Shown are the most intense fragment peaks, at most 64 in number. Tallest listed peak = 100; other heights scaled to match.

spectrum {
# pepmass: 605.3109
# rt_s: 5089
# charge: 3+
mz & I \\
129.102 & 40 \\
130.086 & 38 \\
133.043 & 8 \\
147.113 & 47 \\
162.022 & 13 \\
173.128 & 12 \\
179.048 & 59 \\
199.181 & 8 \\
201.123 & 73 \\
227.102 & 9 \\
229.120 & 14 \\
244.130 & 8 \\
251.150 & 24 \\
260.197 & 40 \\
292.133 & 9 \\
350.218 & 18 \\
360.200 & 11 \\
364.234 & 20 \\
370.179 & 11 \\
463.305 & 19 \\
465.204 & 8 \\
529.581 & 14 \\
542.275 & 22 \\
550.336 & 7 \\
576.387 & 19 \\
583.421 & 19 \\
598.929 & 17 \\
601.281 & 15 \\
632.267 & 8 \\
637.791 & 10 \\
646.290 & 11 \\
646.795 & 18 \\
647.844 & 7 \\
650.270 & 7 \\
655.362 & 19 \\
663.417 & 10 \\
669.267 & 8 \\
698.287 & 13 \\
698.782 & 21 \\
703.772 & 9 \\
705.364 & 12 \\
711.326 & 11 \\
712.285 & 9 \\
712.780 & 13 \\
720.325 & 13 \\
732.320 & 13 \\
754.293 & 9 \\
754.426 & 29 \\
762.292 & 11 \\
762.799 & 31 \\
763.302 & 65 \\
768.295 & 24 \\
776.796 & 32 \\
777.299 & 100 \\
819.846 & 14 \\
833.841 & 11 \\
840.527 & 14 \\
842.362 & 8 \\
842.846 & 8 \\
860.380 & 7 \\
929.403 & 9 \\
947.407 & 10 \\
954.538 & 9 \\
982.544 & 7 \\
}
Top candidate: DLDKEMQSLVIHLLC[+57.0215] (confidence 0.99)
Formula: C78H132N20O25S2 | Mass error: -0.3 ppm | Bond coverage: 11 of 14 | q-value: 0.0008 | Source protein: Eukaryotic translation initiation factor 3 subunit L (PSYICH_LOCUS8892, A0A9P0CTX8) | Species: Psylliodes chrysocephalus | Observed mass: 1812.911 Da
Labelled peaks: 133.043 imm. C(cam), 179.048 y1, 201.123 a2, 229.120 b2, 292.133 y2, 350.218 internal VIH, 364.234 internal IHL, 463.305 internal LVIH, 465.204 b8-H2O^2+, 542.275 y4, 601.281 b5, 655.362 y5, 705.364 b12^2+, 732.320 b6, 754.426 y6, 842.362 b7-H2O, 860.380 b7, 929.403 b8-H2O, 947.407 b8, 954.538 y8

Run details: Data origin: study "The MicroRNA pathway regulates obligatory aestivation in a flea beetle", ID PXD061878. Sample organism: Psylliodes chrysocephalus. Recorded for this sample: material: whole body, adult females (pool of 4). The digestion used trypsin. Fragmentation by HCD; spectra measured on Q Exactive.